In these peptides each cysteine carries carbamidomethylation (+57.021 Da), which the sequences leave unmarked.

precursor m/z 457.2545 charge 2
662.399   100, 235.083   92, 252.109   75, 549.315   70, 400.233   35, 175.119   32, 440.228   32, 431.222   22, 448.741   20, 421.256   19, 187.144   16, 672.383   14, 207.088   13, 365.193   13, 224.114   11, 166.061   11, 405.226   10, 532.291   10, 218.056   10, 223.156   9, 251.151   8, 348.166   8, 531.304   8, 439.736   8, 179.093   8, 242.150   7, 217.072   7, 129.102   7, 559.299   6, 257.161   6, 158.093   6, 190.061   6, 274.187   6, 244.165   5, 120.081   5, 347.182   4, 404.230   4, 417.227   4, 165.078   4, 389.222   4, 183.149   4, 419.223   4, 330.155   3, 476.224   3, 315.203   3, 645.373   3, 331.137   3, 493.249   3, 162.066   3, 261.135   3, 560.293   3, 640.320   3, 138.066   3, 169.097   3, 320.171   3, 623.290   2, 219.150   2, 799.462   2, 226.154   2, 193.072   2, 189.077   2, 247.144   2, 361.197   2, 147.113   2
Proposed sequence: NHLQFVR
Posterior probability: 0.99
Mods: none; Error: +1.6 ppm; Matched intensity: 71%; Backbone bonds with an ion: 6 of 6; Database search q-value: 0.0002; Order not shown by the fragments: none
Peak assignments: 662.399 = y(5), 235.083 = b(2)-NH3, 252.109 = b(2), 549.315 = y(4), 400.233 = y(6)++, 175.119 = y(1), 448.741 = precursor-NH3++, 421.256 = y(3), 365.193 = b(3), 224.114 = a(2), 532.291 = y(4)-NH3, 223.156 = HL-CO internal, 251.151 = HL internal, 348.166 = b(3)-NH3, 531.304 = y(4)-H2O, 242.150 = LQ internal, 257.161 = y(2)-NH3, 158.093 = y(1)-NH3, 274.187 = y(2), 120.081 = F immonium, 347.182 = b(3)-H2O, 404.230 = y(3)-NH3, 476.224 = b(4)-NH3, 645.373 = y(5)-NH3, 493.249 = b(4), 640.320 = b(5), 623.290 = b(5)-NH3, 219.150 = FV-CO internal, 799.462 = y(6), 247.144 = FV internal

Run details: Sampled organism(s): Bos taurus. Conditions of this sample: material: lens cortex (laser capture microdissected). Protease for the digest: trypsin. Precursors were fragmented using HCD; instrument: Q Exactive Plus.